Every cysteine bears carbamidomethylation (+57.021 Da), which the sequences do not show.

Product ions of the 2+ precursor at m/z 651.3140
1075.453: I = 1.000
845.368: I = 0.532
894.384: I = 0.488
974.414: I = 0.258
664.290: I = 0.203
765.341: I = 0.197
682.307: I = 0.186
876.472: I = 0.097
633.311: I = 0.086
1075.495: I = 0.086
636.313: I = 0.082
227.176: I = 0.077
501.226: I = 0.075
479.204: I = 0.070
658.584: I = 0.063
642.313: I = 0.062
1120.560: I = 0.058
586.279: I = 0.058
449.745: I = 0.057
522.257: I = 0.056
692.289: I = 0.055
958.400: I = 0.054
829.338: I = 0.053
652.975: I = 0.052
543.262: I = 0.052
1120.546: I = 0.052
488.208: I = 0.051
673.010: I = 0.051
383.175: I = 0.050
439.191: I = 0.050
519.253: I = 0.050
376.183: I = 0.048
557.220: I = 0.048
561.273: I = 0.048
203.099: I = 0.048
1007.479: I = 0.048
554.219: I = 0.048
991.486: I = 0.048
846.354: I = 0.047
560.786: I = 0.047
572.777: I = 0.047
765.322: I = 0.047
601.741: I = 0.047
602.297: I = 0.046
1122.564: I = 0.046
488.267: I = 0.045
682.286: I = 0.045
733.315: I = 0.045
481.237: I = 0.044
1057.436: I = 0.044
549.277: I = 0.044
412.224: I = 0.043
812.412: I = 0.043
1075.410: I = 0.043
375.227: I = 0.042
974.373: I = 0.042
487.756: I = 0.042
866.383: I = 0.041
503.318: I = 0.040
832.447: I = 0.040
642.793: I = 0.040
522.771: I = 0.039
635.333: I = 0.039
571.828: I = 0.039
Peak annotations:
y4 554.22
y5 682.31
y6 845.37
y7 974.41
y8 1075.45
b2 227.18
b7 876.47
b9 1120.55
b9++ 560.79
y5-H2O 664.29
y7-NH3++ 479.20
y8-H2O 1057.44
parent-H2O++ 642.31
parent-NH3++ 642.79
int TEYK 522.26
Sequence: LITEYKQDEY (almost certain, 99%)
Modifications: none | Precursor error: -4.0 ppm | Protein match: Tubulin-like protein CetZ (NEF87_004370, A0ABY6HX27) | Position in protein: 414-423 | Species: Candidatus Lokiarchaeum

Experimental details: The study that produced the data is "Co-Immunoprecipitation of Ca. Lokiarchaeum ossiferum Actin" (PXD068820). The sample was taken from Candidatus Lokiarchaeum ossiferum. The sample: material: formaldehyde-crosslinked cell lysate; treatment: anti-Lokiactin antibody pull-down; extract: immunoprecipitation, on-bead digest. The digesting enzyme was trypsin. MS instrument: timsTOF HT.